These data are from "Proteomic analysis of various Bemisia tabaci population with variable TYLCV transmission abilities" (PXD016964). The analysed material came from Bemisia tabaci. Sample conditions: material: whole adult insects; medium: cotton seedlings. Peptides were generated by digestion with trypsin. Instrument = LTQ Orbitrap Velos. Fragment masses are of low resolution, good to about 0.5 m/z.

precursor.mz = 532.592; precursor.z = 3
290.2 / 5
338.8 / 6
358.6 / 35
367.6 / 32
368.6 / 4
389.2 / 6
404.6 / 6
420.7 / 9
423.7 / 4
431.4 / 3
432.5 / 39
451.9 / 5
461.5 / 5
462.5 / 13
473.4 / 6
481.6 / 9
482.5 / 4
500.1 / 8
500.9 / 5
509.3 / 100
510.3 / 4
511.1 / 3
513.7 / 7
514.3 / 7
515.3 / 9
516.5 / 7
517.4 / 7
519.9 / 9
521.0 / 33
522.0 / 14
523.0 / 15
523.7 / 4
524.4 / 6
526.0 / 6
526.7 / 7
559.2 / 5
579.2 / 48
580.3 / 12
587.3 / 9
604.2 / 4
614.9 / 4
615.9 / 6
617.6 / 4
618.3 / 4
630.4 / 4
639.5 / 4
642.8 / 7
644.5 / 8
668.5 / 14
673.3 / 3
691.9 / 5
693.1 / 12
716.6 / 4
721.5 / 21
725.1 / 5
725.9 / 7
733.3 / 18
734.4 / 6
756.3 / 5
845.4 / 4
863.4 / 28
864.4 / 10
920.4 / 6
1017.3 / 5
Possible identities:
1. RGPGPGGPGPDDFQNK - 0.99
Mods: none; Theoretical neutral mass: 1594.7488 Da; Matched intensity: 53%; Cleavages seen: 8 of 15; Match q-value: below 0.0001; Neutral mass: 1594.754 Da; Residues whose order the peaks leave open: R1-G2, P3-G4, P5-G7, P10-D11, D12-F13, N15-K16
What each peak is: [(338.8, "b8 2+"), (358.6, "b9-H2O 2+ or b9-NH3 2+"), (367.6, "b9 2+"), (389.2, "y3"), (432.5, "y7 2+"), (473.4, "b11 2+"), (509.3, "y9 2+"), (579.2, "b7"), (580.3, "b7 iso1"), (614.9, "y12 2+"), (668.5, "b14 2+"), (691.9, "y14 2+"), (733.3, "b9"), (734.4, "b9 iso1"), (863.4, "y7"), (864.4, "y7 iso1"), (920.4, "y8"), (1017.3, "y9")]